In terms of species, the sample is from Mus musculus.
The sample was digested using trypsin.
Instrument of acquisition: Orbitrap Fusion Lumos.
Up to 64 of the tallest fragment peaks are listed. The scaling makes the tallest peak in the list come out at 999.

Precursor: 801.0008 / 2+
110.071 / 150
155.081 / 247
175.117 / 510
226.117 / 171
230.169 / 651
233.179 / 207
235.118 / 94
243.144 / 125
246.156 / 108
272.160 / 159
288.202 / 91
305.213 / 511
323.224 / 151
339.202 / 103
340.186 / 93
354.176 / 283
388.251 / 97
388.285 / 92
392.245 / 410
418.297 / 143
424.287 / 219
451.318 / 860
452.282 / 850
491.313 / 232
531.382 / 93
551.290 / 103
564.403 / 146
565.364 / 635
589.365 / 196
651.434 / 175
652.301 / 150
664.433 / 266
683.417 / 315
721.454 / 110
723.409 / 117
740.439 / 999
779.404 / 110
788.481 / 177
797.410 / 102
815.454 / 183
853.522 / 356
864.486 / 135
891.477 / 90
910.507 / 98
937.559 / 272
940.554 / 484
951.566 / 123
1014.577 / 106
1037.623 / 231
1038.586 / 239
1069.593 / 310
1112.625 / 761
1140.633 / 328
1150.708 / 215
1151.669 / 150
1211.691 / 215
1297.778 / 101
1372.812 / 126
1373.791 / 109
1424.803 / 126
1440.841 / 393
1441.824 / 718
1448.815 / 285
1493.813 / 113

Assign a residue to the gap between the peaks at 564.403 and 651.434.
gap=87.031; residue=serine (S); residue mass=87.032

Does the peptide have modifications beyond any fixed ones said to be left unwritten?
Yes, the peptide is modified: a TMTpro tag on the N-terminus and a TMTpro tag on K9.

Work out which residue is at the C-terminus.
Residue: lysine (K).

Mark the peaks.
451.318 y_1
452.282 b_1
565.364 b_2
305.213 cleaved tag
937.559 y_6
664.433 b_3
424.287 a_1
651.434 y_3
564.403 y_2
721.454 b_4

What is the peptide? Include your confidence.
[+304.2071]-FLVGTQSLK[+304.2071]
Certainty: 99%
Other candidates: none close

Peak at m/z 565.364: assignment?
The ion observed at m/z 565.364 is b_2. It represents the first 2 residues (FL), charge 1+.

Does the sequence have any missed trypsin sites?
Zero.

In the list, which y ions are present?
y1, y2, y3 and y6.